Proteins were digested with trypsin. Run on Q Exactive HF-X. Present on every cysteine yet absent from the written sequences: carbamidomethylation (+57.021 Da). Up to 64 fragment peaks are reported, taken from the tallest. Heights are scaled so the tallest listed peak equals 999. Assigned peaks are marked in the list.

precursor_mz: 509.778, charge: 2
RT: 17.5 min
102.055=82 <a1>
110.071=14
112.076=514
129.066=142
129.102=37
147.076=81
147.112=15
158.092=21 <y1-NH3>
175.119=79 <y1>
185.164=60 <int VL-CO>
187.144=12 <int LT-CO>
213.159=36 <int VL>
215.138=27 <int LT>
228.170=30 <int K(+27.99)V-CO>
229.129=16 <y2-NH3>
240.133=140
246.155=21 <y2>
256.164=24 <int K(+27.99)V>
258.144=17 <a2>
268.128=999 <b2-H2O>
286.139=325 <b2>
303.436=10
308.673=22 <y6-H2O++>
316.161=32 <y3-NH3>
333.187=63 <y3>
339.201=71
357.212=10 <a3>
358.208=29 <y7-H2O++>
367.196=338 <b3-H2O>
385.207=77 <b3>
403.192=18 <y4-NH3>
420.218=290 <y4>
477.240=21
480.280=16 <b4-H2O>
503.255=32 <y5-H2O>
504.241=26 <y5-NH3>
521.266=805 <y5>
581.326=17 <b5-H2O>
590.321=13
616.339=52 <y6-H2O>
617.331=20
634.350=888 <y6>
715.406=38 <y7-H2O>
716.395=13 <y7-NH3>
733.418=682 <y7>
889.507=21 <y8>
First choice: EK(+27.99)VLTSSAR (85%); else other (15%)
PTMs: formylation on K2
Calculated mass: 1017.5455 Da
Bond coverage: 8 of 8
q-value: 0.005